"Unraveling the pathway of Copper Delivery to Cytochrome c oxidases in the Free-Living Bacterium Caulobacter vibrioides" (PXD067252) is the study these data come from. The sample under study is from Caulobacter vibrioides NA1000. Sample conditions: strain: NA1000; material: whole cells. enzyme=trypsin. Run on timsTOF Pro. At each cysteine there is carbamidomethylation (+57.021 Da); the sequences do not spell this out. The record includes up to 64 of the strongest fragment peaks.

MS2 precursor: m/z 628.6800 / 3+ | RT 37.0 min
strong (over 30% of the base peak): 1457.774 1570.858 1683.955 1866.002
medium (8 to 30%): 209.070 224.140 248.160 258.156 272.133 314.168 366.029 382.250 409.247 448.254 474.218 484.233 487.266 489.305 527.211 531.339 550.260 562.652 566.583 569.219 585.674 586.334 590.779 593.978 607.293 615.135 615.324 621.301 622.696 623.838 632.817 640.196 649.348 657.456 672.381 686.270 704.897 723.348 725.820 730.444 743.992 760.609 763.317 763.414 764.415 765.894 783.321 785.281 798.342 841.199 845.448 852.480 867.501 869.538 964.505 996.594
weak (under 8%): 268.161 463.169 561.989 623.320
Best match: EALLDFAEKHQIQITK - 0.90
Modifications: none
Chemical formula: C85H138N22O26
Theoretical neutral mass: 1883.0153 Da
Mass error: +1.5 ppm
Backbone bonds with an ion: 7 of 15
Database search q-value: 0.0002
Organism: Caulobacter vibrioides
Residues the ladder does not order: E1-A2, D5-K9, Q11-I12, Q13-I14, T15-K16
Labelled peaks: 248.160 (y2); 314.168 (b3); 409.247 (b4-H2O); 489.305 (y4); 632.817 (b11-H2O^2); 730.444 (y6); 867.501 (y7); 1457.774 (y12); 1570.858 (y13); 1683.955 (y14)